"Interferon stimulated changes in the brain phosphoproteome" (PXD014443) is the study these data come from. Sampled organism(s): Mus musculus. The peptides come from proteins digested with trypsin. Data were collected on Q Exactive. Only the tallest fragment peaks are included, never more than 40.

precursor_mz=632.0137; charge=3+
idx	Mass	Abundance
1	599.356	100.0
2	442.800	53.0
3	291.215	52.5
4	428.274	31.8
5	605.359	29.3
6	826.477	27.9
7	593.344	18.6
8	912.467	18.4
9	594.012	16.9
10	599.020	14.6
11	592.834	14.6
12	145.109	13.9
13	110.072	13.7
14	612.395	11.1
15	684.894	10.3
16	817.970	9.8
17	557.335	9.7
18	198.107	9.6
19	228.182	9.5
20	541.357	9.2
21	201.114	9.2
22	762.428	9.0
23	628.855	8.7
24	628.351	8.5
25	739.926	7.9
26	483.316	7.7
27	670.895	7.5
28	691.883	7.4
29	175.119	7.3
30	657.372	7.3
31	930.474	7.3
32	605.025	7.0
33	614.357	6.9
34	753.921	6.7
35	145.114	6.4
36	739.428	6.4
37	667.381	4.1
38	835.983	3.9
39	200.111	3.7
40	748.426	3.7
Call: (itraq4)-RLS(ph)AEGGDK(itraq4)ALHK(itraq4) (prob. 99%)
Modifications: an iTRAQ 4-plex tag on the N-terminus, phosphorylation on S3, an iTRAQ 4-plex tag on K9 and an iTRAQ 4-plex tag on K13; Molecular formula: C70[13C]9H137N23[15N]3O25P; Calculated monoisotopic mass: 1893.0199 Da; Explained intensity: 62%; Bonds covered: 7 of 12; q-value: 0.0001; Protein match: Zinc finger SWIM domain-containing protein 8 (Zswim8, Q3UHH1); Residues: 562-574; Protein's organism: Mus musculus; Observed mass: 1893.019 Da
Matched peaks:
| m/z | ion |
|---|---|
| 599.356 | prec-H3PO4+++ |
| 442.800 | y5++ |
| 291.215 | y1 |
| 428.274 | y2 |
| 912.467 | b8-H3PO4 |
| 592.834 | b9-H3PO4++ |
| 145.109 | tag ion |
| 110.072 | imm(H) |
| 612.395 | y4 |
| 684.894 | b11-H3PO4++ |
| 557.335 | y8++ |
| 541.357 | y3 |
| 628.855 | b10-H3PO4++ 13C |
| 628.351 | b10-H3PO4++ |
| 483.316 | b3-H3PO4 |
| 691.883 | y11-H3PO4++ |
| 657.372 | y10++ |
| 748.426 | y12-H3PO4++ |